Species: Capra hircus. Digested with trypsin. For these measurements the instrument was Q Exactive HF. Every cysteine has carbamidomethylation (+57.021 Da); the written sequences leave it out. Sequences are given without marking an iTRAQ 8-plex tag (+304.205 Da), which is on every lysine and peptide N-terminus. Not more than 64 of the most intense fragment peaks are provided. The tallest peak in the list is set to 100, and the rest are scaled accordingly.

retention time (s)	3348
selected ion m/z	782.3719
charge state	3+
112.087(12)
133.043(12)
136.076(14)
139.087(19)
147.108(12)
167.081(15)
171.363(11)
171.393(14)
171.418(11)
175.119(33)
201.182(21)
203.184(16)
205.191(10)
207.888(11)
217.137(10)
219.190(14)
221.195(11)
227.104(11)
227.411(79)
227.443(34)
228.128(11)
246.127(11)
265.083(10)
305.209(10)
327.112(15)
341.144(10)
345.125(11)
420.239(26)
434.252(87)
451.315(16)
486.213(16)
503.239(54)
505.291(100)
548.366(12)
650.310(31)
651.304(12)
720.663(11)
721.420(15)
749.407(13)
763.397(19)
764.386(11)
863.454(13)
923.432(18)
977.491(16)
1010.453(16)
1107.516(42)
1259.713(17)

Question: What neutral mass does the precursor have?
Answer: Mass (neutral) 2344.094 Da, computed as (m/z − 1.00728) × 3.

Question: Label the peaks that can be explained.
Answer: 175.119 = y1 +R | 503.239 = y4 +PAC | 650.310 = y5 +F | 763.397 = y6 +L | 923.432 = y7 +C | 1010.453 = y8 +S | 1107.516 = y9 +P | 434.252 = b1 +E | 505.291 = b2 +A | 749.407 = b4 +PF | 863.454 = b5 +N | 977.491 = b6 +N | 486.213 = y4-17 | 721.420 = a4 | 327.112 = internal PSC-18 | 345.125 = internal PSC | 112.087 = imm R-17 | 133.043 = imm C(cam)

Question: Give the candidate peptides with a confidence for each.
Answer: EAPFNNFNPSCLFPACR (0.99)

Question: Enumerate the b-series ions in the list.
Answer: b1, b2, b4, b5 and b6.

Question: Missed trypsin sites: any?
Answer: The peptide contains none.

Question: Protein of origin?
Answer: Carbonic anhydrase (CA3, A0A452ECP7), residues 172 to 188.